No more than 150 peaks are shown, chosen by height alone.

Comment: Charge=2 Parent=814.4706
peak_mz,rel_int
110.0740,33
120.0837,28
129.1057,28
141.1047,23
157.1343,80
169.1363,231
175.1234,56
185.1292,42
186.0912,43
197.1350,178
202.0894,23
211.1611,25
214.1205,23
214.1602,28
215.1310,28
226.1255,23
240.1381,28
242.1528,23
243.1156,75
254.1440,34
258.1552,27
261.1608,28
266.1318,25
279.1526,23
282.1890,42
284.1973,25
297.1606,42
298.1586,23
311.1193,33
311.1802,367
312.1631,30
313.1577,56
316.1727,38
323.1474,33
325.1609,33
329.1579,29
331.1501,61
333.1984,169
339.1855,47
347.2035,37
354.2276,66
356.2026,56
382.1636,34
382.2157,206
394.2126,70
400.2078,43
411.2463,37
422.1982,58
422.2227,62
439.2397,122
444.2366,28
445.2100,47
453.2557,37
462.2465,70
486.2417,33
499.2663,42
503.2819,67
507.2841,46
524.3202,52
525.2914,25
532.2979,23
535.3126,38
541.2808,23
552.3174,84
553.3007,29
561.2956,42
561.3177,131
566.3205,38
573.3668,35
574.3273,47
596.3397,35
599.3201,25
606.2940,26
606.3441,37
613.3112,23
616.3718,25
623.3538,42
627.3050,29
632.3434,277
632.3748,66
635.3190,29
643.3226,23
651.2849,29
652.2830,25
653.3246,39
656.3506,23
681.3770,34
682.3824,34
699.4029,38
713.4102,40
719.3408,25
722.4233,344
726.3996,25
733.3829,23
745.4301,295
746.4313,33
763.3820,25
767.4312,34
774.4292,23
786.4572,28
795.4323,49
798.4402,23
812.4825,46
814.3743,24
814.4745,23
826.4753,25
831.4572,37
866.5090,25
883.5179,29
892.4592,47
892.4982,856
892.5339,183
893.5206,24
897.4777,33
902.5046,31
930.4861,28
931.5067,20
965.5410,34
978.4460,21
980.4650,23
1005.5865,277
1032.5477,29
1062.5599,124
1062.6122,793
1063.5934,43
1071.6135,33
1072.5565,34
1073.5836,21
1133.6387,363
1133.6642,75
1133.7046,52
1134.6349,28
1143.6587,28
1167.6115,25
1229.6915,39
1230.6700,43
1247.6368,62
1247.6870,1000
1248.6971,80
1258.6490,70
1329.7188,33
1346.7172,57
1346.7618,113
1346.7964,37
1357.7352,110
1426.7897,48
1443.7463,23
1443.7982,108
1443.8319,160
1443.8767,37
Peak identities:
175.1234  y1+
561.2956  y5+
632.3434  y6+
745.4301  y7+
892.4982  y8+
1005.5865  y9+
503.2819  y9++
1062.6122  y10+
1133.6387  y11+
1247.6870  y12+
1346.7618  y13+
1443.7982  y14+
185.1292  b2+
282.1890  b3+
566.3205  b6+
623.3538  b7+
883.5179  b9+
258.1552  y2-H2O+
445.2100  y4-NH3+
1229.6915  y12-H2O+
1230.6700  y12-NH3+
1329.7188  y13-NH3+
1426.7897  y14-NH3+
713.4102  y14-H2O++
157.1343  a2+
814.4745  parent++
186.0912  NA internal
214.1205  VN internal
242.1528  AGI internal
261.1608  IF internal
284.1973  LAV internal
552.3174  PVNAGI internal
120.0837  immonium F
746.4313  y7+ isotope
1134.6349  y11+ isotope
1248.6971  y12+ isotope
Assignment: AIPVNAGIFLAVEGTR
Estimated probability: 0.99
Calculated mass: 1626.9093 Da; Mass error: +10.6 ppm; Bonds covered: 11 of 15; Residues the ladder does not order: A1-I2, V12-T15

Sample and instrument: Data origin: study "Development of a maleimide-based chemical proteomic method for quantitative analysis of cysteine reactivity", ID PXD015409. The sample was taken from Chlamydomonas reinhardtii. Cells lysed and labelled with N-propargylmaleimide, click-conjugated to DADPS biotin-azide, streptavidin enriched, on-resin trypsin digestion, acid-cleaved elution, SPE desalted; nanoACQUITY UPLC with TripleTOF 5600 analysis. Sample details: strain: CC-2895 6145c mt-; genotype: wild type; material: cells; medium: Tris-acetate-phosphate (TAP); time: mid-log phase; treatment: N-propargylmaleimide labelling. The sample was digested using trypsin. The instrument in this experiment was TripleTOF 5600.